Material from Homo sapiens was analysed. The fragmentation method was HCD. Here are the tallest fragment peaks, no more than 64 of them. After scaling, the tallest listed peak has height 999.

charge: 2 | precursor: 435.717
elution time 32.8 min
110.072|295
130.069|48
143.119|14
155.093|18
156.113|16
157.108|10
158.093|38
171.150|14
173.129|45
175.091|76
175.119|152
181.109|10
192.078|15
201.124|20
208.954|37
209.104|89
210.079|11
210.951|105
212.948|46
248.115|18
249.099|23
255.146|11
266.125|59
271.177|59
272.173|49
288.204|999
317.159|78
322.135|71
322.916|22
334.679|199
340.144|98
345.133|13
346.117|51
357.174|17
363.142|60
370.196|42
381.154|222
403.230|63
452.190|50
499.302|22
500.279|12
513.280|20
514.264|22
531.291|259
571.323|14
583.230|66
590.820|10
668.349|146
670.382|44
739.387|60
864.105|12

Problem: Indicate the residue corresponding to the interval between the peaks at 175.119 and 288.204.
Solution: The gap is 113.085, which matches leucine or isoleucine (L/I), residue mass 113.084.

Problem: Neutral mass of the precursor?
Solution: Mass (neutral) 869.419 Da, computed as (m/z − 1.00728) × 2.

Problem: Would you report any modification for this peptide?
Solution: None to report.

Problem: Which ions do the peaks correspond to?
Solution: y1 (175.119) | y2 (288.204) | y3 (403.230) | y4 (531.291) | y5 (668.349) | y5++ (334.679) | y6 (739.387) | y6++ (370.196) | b3 (340.144) | b5 (583.230) | y1-H2O (157.108) | y1-NH3 (158.093) | y2-NH3 (271.177) | y4-H2O (513.280) | y4-NH3 (514.264) | b3-H2O (322.135) | a2 (175.091) | AH-CO internal (181.109) | AH internal (209.104) | HQ internal (266.125) | HQD internal (381.154) | AHQD internal (452.190) | imm. H (110.072)

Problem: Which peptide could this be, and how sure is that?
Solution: MAHQDLR (confident, 99%)

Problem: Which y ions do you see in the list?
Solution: y1, y2, y3, y4, y5 and y6.

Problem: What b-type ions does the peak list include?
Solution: b3 and b5.

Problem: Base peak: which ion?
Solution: m/z 288.204 is labelled y2, which refers to the last 2 residues (LR), charge 1+.